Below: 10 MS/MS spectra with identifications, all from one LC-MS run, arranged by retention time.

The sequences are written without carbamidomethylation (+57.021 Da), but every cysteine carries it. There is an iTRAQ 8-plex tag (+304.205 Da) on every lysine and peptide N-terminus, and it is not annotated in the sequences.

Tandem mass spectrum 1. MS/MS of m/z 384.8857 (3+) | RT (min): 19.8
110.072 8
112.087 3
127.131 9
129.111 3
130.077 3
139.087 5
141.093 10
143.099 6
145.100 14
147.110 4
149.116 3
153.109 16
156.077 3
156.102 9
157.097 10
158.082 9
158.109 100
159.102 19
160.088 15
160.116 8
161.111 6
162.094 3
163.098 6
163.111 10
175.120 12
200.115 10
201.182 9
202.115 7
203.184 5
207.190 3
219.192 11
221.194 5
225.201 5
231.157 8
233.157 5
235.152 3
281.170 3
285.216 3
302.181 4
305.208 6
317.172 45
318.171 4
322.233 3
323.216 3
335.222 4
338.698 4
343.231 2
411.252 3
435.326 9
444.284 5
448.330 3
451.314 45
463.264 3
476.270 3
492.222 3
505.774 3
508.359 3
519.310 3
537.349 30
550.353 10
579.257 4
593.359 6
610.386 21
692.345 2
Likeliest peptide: RLSGMER
Estimated confidence: 90%
Precursor error: -3.0 ppm
Annotation:
ion	m/z
y1+	175.120
b1++	231.157
y5+	579.257
imm. R-NH3	112.087
y4+	492.222
y6+	692.345

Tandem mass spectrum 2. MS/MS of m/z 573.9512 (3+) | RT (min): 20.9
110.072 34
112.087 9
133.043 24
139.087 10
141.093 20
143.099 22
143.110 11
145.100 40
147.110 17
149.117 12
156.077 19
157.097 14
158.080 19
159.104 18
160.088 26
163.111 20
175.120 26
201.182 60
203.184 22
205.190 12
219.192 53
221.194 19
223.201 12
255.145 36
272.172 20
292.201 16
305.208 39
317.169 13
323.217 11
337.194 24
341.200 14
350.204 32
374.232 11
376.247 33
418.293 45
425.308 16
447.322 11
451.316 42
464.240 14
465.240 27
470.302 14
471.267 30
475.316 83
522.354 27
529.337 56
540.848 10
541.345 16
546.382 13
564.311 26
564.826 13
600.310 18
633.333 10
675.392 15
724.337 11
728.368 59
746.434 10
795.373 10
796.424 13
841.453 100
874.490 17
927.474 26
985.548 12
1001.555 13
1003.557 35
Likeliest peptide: CVCAEGGCAK
Estimated confidence: 90%
Precursor error: -2.7 ppm
Annotation:
ion	m/z
y1+	451.316
intact tag	305.208
y2+	522.354
b1+	465.240
b2+	564.311
imm. C(cam)	133.043
y5+	796.424
b3+	724.337
b4+	795.373

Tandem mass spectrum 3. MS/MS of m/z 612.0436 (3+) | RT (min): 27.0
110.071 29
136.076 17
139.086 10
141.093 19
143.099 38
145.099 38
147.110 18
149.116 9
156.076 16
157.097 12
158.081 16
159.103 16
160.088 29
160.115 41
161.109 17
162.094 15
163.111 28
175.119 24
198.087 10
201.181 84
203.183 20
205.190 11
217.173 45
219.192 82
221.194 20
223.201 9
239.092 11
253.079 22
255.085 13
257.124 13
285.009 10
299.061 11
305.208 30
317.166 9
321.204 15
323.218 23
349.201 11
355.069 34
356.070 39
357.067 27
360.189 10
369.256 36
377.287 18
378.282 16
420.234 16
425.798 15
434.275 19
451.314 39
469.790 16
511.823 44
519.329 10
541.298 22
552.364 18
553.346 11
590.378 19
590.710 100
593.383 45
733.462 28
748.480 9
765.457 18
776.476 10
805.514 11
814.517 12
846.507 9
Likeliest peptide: KIGDM(ox)ITK
Estimated confidence: 90%
Precursor error: -3.9 ppm
Annotation:
ion	m/z
prec-CH4SO+++	590.710
b4++	511.823
y1+	451.314
b1++	369.256
intact tag	305.208
y2+	552.364
b2++	425.798
y4-CH4SO+	748.480

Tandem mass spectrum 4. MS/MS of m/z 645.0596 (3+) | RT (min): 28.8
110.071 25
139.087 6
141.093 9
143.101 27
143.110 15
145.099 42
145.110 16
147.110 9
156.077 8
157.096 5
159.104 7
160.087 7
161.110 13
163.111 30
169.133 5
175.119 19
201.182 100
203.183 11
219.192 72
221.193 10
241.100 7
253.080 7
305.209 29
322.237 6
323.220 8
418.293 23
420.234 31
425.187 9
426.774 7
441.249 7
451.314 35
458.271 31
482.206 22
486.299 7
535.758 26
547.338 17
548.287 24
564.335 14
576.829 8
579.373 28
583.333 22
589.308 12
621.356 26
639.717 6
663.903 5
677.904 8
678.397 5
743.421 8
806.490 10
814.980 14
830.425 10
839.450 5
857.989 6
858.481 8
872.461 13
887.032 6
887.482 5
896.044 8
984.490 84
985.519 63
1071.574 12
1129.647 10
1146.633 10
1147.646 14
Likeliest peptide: DKFQNIGAK
Estimated confidence: 90%
Precursor error: +0.5 ppm
Annotation:
ion	m/z
y1+	451.314
b1+	420.234
intact tag	305.209
y3+	579.373
b5++	621.356
b4++	564.335
y5+	806.490
b6++	677.904
b2++	426.774

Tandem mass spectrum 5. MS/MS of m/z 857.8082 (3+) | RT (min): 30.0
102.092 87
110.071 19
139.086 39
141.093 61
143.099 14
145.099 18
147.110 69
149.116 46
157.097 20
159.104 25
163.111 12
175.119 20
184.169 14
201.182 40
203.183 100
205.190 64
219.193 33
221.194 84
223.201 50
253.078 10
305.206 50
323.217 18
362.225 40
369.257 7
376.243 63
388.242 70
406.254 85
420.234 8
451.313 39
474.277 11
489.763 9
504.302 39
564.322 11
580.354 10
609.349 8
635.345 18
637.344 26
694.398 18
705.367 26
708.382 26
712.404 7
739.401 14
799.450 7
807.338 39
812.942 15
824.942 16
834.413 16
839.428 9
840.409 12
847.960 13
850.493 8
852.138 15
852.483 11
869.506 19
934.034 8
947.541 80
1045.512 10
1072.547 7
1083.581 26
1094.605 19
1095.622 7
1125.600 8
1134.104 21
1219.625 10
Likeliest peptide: TPSDEPNKFPGVNEK
Estimated confidence: 99%
Precursor error: -3.1 ppm
Annotation:
ion	m/z
b1+	406.254
y6+	947.541
y4-H2O++	388.242
y1+	451.313
b4+	705.367
y14++	1083.581
y7+	1094.605
y10++	869.506
y3+	694.398
b5+	834.413
prec-NH3+++	852.138
b9++	812.942
b8++	739.401
y6++	474.277
b7+	1045.512
y2+	580.354
y11++	934.034
y5+	850.493

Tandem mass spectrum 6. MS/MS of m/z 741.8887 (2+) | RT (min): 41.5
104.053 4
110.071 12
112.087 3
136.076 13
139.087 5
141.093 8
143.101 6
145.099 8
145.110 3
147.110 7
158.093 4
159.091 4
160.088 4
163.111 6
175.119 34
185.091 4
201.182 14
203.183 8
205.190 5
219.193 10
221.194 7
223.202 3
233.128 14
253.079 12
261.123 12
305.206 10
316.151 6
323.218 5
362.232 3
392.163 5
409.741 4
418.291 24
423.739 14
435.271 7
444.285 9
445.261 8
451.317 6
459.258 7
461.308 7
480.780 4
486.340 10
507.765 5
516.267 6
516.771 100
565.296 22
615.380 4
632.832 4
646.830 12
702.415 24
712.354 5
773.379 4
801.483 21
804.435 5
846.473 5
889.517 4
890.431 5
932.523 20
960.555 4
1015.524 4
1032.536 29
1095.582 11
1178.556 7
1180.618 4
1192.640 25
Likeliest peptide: GEHAFSDLFR
Estimated confidence: 90%
Precursor error: +4.0 ppm
Annotation:
ion	m/z
y1+	175.119
imm. H	110.071
y3+	435.271
y1-NH3+	158.093
b1+	362.232
imm. R-NH3	112.087
Another precursor seems to contribute: RPSSNADPYMVSEVLVR, 3+, precursor 742.06. Ions: y4+ 486.340, y5+ 615.380, y6+ 702.415, y7+ 801.483, b5+ 846.473, y8+ 932.523, b7+ 1032.536, y9+ 1095.582, y10+ 1192.640

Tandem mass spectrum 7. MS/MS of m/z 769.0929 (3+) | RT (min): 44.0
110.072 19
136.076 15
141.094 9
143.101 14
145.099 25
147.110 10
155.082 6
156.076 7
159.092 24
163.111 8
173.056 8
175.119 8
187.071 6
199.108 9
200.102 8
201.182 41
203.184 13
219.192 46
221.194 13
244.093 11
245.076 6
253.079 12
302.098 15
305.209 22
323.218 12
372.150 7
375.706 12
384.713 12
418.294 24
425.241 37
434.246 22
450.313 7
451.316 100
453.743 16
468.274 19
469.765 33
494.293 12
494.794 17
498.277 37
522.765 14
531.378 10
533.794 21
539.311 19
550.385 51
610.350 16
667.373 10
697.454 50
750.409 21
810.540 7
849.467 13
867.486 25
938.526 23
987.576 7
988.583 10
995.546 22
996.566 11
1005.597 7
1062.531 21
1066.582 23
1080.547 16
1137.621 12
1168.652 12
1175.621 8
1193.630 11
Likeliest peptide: YAAGTVAGAAGDEGLFVK
Estimated confidence: 99%
Precursor error: -0.3 ppm
Annotation:
ion	m/z
y1+	451.316
y2+	550.385
y3+	697.454
b6+	867.486
b7+	938.526
b9+	1066.582
b8+	995.546
b5-H2O+	750.409
b1+	468.274
b2+	539.311
b3+	610.350
int(GDE)	302.098
imm. Y	136.076
b6-H2O+	849.467
b10+	1137.621
y8+	1168.652
int(AGD)	244.093
b4+	667.373
int(AAG)	200.102
y4+	810.540

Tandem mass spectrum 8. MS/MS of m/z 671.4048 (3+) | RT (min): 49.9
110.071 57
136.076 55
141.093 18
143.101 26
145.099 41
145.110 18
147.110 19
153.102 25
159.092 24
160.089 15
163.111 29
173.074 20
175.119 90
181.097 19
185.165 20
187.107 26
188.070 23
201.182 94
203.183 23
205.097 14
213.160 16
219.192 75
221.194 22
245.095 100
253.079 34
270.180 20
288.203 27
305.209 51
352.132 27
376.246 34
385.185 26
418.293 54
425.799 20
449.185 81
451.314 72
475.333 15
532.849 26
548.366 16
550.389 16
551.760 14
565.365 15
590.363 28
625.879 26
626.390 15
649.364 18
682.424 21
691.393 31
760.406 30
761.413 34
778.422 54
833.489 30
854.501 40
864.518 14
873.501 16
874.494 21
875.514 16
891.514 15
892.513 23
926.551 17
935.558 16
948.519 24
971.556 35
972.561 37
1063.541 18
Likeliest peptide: LKVDDAIVFLDR
Estimated confidence: 99%
Precursor error: -0.1 ppm
Annotation:
ion	m/z
y1+	175.119
b1+	418.293
y7+	833.489
b5++	590.363
b4++	532.849
b6++	625.879
y8+	948.519
b7++	682.424
b2++	425.799
y9+	1063.541
y5+	649.364
b3++	475.333

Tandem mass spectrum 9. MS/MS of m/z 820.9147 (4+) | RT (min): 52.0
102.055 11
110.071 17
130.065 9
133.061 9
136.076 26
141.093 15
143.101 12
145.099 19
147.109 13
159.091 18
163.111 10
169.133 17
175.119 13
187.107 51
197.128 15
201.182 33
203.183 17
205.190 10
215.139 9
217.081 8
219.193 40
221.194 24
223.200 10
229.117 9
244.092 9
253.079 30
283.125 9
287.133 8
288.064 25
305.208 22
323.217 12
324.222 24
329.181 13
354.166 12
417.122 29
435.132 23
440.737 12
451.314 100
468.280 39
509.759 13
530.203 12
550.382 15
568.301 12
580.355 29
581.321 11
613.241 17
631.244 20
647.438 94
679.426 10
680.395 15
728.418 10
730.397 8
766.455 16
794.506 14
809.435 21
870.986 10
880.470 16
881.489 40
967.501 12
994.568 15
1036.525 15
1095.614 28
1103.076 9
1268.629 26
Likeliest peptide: FEVEASSVDLSEIGGTADQCSFPVK
Estimated confidence: 90%
Precursor error: -4.1 ppm
Annotation:
ion	m/z
y1+	451.314
y3+	647.438
b9+	1268.629
y3++	324.222
b4+	809.435
b5+	880.470
y2+	550.382
b3+	680.395
b7-H2O+	1036.525
y4+	794.506
int(IGGT)	329.181
b6+	967.501
b2+	581.321
imm. E	102.055
int(GGTA)	287.133

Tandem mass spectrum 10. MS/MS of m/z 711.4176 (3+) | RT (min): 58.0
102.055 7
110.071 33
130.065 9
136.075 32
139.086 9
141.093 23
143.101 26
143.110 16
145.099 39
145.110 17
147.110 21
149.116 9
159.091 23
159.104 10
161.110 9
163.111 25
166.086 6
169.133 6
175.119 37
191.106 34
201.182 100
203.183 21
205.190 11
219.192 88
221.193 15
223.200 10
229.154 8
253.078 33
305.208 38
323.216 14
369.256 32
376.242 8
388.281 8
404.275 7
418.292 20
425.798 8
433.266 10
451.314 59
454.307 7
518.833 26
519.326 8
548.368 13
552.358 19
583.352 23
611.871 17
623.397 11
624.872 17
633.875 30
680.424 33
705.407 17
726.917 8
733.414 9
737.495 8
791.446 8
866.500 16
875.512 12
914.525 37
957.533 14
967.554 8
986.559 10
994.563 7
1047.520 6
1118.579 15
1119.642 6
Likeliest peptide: KIGEETWGATK
Estimated confidence: 99%
Precursor error: -4.5 ppm
Annotation:
ion	m/z
y1+	451.314
intact tag	305.208
y4+	680.424
b1++	369.256
b6++	633.875
b4++	518.833
b5++	583.352
imm. W	159.091
y2+	552.358
prec-H2O+++	705.407
b6-H2O++	624.872
y5+	866.500
y3+	623.397
b7++	726.917
y6+	967.554
b2++	425.798
b1+	737.495
imm. E	102.055
b3++	454.307

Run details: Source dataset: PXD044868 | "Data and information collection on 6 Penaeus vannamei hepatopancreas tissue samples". The analysed material came from Penaeus vannamei. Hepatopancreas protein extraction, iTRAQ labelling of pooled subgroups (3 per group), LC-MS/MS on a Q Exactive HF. Experimental condition: material: hepatopancreas; treatment: white spot syndrome virus infection; time: 12 h post infection. Cleaved with trypsin. Tandem mass spectra were obtained on Q Exactive HF.